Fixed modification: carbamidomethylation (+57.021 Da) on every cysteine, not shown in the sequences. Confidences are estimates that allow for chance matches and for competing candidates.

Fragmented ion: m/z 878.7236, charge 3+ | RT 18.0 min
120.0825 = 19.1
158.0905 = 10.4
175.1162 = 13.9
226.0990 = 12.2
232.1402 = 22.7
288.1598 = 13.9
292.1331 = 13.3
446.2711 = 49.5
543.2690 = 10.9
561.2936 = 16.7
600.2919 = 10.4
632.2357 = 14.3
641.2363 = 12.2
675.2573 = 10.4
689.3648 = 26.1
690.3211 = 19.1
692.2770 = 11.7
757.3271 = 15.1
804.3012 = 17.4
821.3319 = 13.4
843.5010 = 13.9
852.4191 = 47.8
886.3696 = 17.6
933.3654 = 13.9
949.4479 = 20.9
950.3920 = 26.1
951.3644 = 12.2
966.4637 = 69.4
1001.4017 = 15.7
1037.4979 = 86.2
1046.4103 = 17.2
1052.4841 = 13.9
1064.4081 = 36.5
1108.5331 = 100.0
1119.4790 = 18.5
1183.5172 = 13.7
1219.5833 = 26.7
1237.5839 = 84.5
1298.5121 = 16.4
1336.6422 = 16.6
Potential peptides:
1. QM(ox)REMEENFSVEAANYQDTIGR (prob. 0.70)
2. QMREM(ox)EENFSVEAANYQDTIGR (prob. 0.25)
Taxon: Bos taurus
Labelled peaks for the first candidate: 1108.5331 (y_10+); 1037.4979 (y_9+); 1237.5839 (y_11+); 966.4637 (y_8+); 446.2711 (y_4+); 852.4191 (y_7+); 1064.4081 (b_8+); 1219.5833 (y_11-H2O+); 689.3648 (y_6+); 232.1402 (y_2+); 949.4479 (y_8-NH3+); 120.0825 (F immonium); 886.3696 (b_7-CH4SO+); 804.3012 (b_6-NH3+); 1046.4103 (b_8-H2O+); 561.2936 (y_5+); 1336.6422 (y_12+); 1298.5121 (b_10+); 757.3271 (b_6-CH4SO+); 175.1162 (y_1+); 821.3319 (b_6+); 641.2363 (b_10-NH3++); 692.2770 (b_5+); 675.2573 (b_5-NH3+); 158.0905 (y_1-NH3+)

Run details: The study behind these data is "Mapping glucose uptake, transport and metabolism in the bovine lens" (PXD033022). Sample origin: Bos taurus. The protease used was trypsin. MS used: TripleTOF 5600.